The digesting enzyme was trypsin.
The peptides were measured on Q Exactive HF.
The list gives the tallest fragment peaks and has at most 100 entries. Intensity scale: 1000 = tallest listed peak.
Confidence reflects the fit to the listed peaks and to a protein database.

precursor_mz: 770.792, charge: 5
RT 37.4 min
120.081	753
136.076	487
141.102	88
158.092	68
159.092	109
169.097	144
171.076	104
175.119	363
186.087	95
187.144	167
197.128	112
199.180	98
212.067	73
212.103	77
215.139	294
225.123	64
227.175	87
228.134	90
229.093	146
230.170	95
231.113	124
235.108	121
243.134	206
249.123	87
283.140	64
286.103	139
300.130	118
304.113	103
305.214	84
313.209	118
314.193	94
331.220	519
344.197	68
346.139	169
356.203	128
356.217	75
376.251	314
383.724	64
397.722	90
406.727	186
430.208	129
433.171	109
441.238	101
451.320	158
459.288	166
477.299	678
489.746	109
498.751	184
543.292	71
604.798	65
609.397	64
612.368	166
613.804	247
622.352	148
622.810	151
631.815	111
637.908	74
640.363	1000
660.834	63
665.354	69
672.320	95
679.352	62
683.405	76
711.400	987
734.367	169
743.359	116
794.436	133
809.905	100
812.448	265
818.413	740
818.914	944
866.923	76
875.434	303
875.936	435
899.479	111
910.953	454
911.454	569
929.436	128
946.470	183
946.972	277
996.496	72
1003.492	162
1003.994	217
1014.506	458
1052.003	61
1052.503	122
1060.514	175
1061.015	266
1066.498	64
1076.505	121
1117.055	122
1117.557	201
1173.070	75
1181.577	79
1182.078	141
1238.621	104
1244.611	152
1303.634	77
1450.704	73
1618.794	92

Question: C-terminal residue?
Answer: Arginine, symbol R.

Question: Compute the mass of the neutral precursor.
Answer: First m/z − 1.00728, then × 5: 3848.924 Da.

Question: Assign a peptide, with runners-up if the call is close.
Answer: (tmtpro)-ATYATSDFTLLELNNAANPAFNLFWAGWDRR
How sure: 99%

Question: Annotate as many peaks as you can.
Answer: y1 at 175.119 | y2 at 331.220 | y7 at 946.470 | y10^2+ at 660.834 | y11^2+ at 734.367 | y13^2+ at 818.413 | y14^2+ at 875.434 | y15^2+ at 910.953 | y17^2+ at 1003.492 | y18^2+ at 1060.514 | y19^2+ at 1117.055 | y20^2+ at 1181.577 | b1 at 376.251 | b2 at 477.299 | b3 at 640.363 | b4 at 711.400 | b5 at 812.448 | b6 at 899.479 | b7 at 1014.506 | y1-NH3 at 158.092 | y2-H2O at 313.209 | y2-NH3 at 314.193 | y5-NH3 at 672.320 | y6-NH3 at 743.359 | y7-NH3 at 929.436 | y8-NH3 at 1076.505 | y10-NH3 at 1303.634 | y11-NH3 at 1450.704 | y13-NH3 at 1618.794 | y13-NH3^2+ at 809.905 | y14-NH3^2+ at 866.923 | y18-NH3^2+ at 1052.003 | y20-NH3^2+ at 1173.070 | b2-H2O at 459.288 | b3-H2O at 622.352 | b5-H2O at 794.436 | b7-H2O at 996.496 | b9-H2O at 1244.611 | a3 at 612.368 | a4 at 683.405 | int(PA-CO) at 141.102 | int(PA) at 169.097 | int(NA) at 186.087 | int(TL-CO) at 187.144 | int(TL-H2O) at 197.128 | int(LL-CO) at 199.180 | int(NP) at 212.103 | int(TL) at 215.139 | int(LE-H2O) at 225.123 | int(LL) at 227.175 | int(LN) at 228.134 | int(NN) at 229.093 | int(FT-H2O) at 231.113 | int(YA) at 235.108 | int(LE) at 243.134 | int(FT) at 249.123 | int(ANP) at 283.140 | int(TSD-H2O) at 286.103 | int(NNA) at 300.130 | int(TSD) at 304.113 | int(LLE) at 356.217 | int(NPAF) at 430.208 | int(PAFNL) at 543.292 | imm F at 120.081 | imm Y at 136.076 | imm W at 159.092 | tag ion at 305.214 | y13^2+ isotope at 818.914 | y14^2+ isotope at 875.936 | y15^2+ isotope at 911.454 | y17^2+ isotope at 1003.994 | y18-NH3^2+ isotope at 1052.503 | y18^2+ isotope at 1061.015 | y19^2+ isotope at 1117.557 | y20^2+ isotope at 1182.078

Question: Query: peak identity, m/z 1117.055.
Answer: What appears at m/z 1117.055 is y19^2+, namely the last 19 residues (LNNAANPAFNLFWAGWDRR), charge 2+.

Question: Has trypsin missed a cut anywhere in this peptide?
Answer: Yes; the enzyme missed 1, after R30.

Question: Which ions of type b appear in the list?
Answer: b1, b2, b3, b4, b5, b6 and b7.

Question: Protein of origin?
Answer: Protease 1 (P15636, Achromobacter lyticus), residues 312 to 342.